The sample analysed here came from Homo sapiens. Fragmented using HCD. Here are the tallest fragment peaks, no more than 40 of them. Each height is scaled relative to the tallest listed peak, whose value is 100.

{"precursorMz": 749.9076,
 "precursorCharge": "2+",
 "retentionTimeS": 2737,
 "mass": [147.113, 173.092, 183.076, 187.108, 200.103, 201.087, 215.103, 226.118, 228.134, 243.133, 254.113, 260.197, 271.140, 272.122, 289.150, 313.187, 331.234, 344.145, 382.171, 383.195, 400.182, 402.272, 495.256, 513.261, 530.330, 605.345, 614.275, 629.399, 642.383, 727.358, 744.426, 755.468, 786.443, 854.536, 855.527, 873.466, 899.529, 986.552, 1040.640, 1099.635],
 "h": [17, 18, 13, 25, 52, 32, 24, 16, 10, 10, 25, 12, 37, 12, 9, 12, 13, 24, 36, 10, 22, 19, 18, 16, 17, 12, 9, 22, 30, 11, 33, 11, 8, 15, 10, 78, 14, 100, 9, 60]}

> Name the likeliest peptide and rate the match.
EAAQLLEDVQAALK
Estimated probability: 0.99
Also possible: none

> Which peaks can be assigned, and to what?
147.113 → y1 +K
260.197 → y2 +L
331.234 → y3 +A
402.272 → y4 +A
530.330 → y5 +Q
629.399 → y6 +V
744.426 → y7 +D
873.466 → y8 +E
986.552 → y9 +L
1099.635 → y10 +L
201.087 → b2 +EA
272.122 → b3 +A
400.182 → b4 +Q
605.345 → y11-H2O²⁺
183.076 → b2-H2O
254.113 → b3-H2O
382.171 → b4-H2O
495.256 → b5-H2O
173.092 → a2
187.108 → internal DV-CO
200.103 → internal AQ
215.103 → internal DV
228.134 → internal VQ
243.133 → internal LE
271.140 → internal AAQ
313.187 → internal AQL
344.145 → internal EDV